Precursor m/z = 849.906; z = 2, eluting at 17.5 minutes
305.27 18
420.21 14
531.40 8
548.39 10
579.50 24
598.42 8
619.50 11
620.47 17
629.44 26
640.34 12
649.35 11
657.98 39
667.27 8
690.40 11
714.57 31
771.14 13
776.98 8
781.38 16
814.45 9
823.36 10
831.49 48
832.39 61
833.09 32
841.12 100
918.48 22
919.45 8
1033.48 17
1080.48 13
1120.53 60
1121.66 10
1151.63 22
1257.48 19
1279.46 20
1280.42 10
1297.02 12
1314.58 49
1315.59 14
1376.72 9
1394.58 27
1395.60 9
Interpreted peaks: 305.27 is y3 +TGK | 420.21 is y4 +D | 548.39 is y5 +Q | 619.50 is y6 +A | 690.40 is y7 +A | 918.48 is y9 +NN | 1033.48 is y10 +D | 1120.53 is y11 +S | 1257.48 is y12 +H | 629.44 is y12++ | 1314.58 is y13 +G | 657.98 is y13++ | 714.57 is y14++ +I | 771.14 is y15++ +L | 814.45 is y16++ +S | 579.50 is b6 | 781.38 is b8 +SD | 1080.48 is b11 +NNA | 1151.63 is b12 +A | 640.34 is b13++ +Q | 1394.58 is b14 +D | 776.98 is b16++ +TG | 531.40 is y5-NH3 | 620.47 is y12-H2O++ | 1376.72 is b14-H2O | 841.12 is prec-H2O++ | 919.45 is y9 13C | 1121.66 is y11 13C | 1315.59 is y13 13C | 1395.60 is b14 13C
Assignment: ASLIGHSDNNAAQDTGK (0.99)
Modified residues: none | Observed mass: 1697.797 Da

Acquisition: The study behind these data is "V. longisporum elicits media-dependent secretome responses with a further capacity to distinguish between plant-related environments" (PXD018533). Biological source: Verticillium longisporum. The sample: strain: Vl43; material: culture supernatant (exoproteome); medium: simulated xylem medium; time: 4 days in test medium after 4 days pre-culture. Proteolysis: trypsin. Mass spectrometer LTQ Orbitrap Velos, fragmentation CID. Fragment m/z values are accurate only to about 0.5.